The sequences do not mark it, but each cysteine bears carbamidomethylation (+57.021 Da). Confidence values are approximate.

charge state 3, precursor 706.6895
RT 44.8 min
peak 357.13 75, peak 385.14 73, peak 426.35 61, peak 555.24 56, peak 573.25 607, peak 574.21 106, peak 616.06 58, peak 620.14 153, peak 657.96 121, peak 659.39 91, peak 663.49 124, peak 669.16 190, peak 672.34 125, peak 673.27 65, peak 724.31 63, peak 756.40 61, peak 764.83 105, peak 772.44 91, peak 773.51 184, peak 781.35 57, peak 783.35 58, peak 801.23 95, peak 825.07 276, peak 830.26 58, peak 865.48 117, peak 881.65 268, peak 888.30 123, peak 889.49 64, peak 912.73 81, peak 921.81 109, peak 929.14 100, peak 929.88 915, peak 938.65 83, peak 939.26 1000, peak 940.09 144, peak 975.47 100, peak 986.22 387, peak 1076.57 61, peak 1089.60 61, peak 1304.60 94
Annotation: b3 (357.13) | y5-H2O (555.24) | y5 (573.25) | y5 isotope (574.21) | b11++ (616.06) | b18+++ (657.96) | b12++ (659.39) | y18+++ (669.16) | y6 (672.34) | y6 isotope (673.27) | b13++ (724.31) | b14-NH3++ or b14-H2O++ (764.83) | b7 (772.44) | b14++ (773.51) | y14++ (781.35) | y7-H2O (783.35) | y7 (801.23) | y15++ (825.07) | y16++ (881.65) | y8 (888.30) | y8 isotope (889.49) | b17-H2O++ (912.73) | b17++ (921.81) | y17-H2O++ (929.88) | y17++ (939.26) | y9 (975.47) | b18++ (986.22) | y10 (1089.60)
Best match: IKDISSKQENSSEVPKAEE [99%]
Modified residues: none; Mass error: -1.0 ppm; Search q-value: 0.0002; From protein: La protein homolog (sla1, P87058); Species: Schizosaccharomyces pombe; Order taken from the database: S6-K7, Q8-E9, P15-A17

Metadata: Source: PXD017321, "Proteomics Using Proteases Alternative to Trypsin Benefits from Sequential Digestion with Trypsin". The sample was prepared from Schizosaccharomyces pombe OY26. The fragmentation method was CID, and the measurements were made on LTQ Orbitrap Elite. The fragment scans are low resolution (about ±0.5 m/z).